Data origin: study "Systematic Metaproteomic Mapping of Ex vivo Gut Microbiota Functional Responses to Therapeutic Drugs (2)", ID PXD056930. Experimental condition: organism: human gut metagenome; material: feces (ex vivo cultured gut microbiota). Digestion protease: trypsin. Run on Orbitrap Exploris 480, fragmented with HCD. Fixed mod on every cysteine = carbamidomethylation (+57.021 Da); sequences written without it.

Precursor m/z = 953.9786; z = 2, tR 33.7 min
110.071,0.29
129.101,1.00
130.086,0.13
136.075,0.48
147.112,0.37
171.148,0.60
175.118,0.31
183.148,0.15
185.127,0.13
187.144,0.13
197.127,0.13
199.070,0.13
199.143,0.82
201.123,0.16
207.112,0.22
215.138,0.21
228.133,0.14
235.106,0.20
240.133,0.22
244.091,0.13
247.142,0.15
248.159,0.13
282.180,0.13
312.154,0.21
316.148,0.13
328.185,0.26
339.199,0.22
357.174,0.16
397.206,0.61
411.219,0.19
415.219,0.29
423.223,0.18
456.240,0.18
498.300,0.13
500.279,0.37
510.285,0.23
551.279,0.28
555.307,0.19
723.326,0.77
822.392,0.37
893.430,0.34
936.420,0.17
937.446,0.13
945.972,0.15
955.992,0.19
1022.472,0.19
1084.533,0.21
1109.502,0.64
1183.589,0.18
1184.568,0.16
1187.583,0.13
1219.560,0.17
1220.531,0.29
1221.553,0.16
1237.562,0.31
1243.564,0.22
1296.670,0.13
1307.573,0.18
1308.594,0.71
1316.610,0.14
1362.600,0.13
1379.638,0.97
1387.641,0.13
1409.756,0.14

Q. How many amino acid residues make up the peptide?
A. Its length is 18 residues.

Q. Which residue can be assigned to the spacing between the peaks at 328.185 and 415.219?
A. Here the gap is 87.034, a match for serine (S) with its residue mass of 87.032.

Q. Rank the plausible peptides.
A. VVESIAAQSEAVGDQFEK
How sure: 99%

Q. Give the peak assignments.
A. y1-H2O at 129.101 | y1-NH3 at 130.086 | y1 at 147.112 | a2 at 171.148 | int. IA at 185.127 | b2 at 199.143 | int. SI at 201.123 | int. AVG at 228.133 | int. DQ at 244.091 | int. VES at 316.148 | b3 at 328.185 | int. EAVG at 357.174 | b4-H2O at 397.206 | b4 at 415.219 | y3 at 423.223 | b5-H2O at 510.285 | y4 at 551.279 | y6 at 723.326 | y7 at 822.392 | y8 at 893.430 | y9 at 1022.472 | y10 at 1109.502 | y11-H2O at 1219.560 | y11-NH3 at 1220.531 | y11 at 1237.562 | y12 at 1308.594 | y13-NH3 at 1362.600 | y13 at 1379.638

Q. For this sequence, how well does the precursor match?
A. The deviation from the calculated m/z of 953.9733 is +5.6 ppm.

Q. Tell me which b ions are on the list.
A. b2, b3 and b4.

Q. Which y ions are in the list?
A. y1, y3, y4, y6, y7, y8, y9, y10, y11, y12 and y13.

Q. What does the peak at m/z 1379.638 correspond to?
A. The identity of the m/z 1379.638 peak is y13: the last 13 residues (AAQSEAVGDQFEK), charge 1+.